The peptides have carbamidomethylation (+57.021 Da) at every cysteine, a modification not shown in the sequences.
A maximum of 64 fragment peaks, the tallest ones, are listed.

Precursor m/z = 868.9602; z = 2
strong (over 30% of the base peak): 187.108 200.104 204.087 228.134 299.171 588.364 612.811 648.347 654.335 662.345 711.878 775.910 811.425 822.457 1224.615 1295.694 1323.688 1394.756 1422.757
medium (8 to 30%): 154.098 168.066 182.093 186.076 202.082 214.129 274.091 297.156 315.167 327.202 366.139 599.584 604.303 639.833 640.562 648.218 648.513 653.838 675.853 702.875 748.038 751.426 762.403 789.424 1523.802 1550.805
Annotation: [(187.11, "y2 +AP"), (315.17, "y3 +Q"), (1523.80, "y15"), (762.40, "y15++"), (214.13, "b2 +GR"), (588.36, "b5 +KFV"), (751.43, "b6 +Y"), (822.46, "b7 +A"), (1224.62, "b12"), (612.81, "b12++"), (1323.69, "b13 +V"), (662.35, "b13++"), (1422.76, "b14 +V"), (711.88, "b14++"), (1550.81, "b15 +Q"), (775.91, "b15++"), (811.43, "b16++ +A"), (297.16, "y3-H2O"), (604.30, "b12-NH3++"), (653.84, "b13-NH3++"), (702.88, "b14-H2O++"), (1295.69, "a13"), (1394.76, "a14"), (200.10, "internal-QA"), (202.08, "internal-SN"), (228.13, "internal-VQ"), (299.17, "internal-VQA"), (327.20, "internal-VVQ")]
Proposed sequence: GRKFVYAGSNSGVVQAP, very strong
Formula: C77H121N23O23
Calculated mass: 1735.9006 Da
From protein: Semaphorin-4D (Sema4d, O09126)
Protein positions: 483-499
Taxon: Mus musculus

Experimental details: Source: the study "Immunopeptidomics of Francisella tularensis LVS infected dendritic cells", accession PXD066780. These peptides were analyzed without prior protease digestion. Instrument | Q Exactive.